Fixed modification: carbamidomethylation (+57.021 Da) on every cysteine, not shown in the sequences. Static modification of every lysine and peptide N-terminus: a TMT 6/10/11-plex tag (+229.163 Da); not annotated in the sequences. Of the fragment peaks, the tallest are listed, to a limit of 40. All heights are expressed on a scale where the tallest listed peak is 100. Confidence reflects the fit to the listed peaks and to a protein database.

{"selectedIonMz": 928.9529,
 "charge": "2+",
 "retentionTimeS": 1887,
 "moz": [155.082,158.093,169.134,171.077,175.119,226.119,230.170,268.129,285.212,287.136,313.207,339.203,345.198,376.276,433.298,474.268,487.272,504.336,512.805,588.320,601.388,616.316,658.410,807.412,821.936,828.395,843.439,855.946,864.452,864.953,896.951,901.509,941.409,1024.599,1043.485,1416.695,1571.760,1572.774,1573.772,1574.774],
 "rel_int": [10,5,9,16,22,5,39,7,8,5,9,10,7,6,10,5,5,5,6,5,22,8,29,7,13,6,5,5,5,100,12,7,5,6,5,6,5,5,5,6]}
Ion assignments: 158.093 y1-NH3, 175.119 y1, 230.170 intact tag, 287.136 y2-NH3, 474.268 y4, 487.272 b3-CH4SO, 616.316 b4-CH4SO, 896.951 precursor-CH4SO^2, 901.509 y8, 1416.695 y13-CH4SO
Assignment: M(+15.99)SSEM(+15.99)ETNIVAVER (60%)

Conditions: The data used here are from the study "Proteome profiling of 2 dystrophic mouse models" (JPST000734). The material is from Mus musculus. The sample: strain: C57BL/6 background; material: tibialis anterior muscle; health: mixed: healthy and Duchenne muscular dystrophy models; multiplexed genotypes: wild type, mdx, mdx52 (3 mice each); fraction: IEF fraction 33. The proteins were cleaved with trypsin. Instrument used: Q Exactive. Fragmentation used: HCD.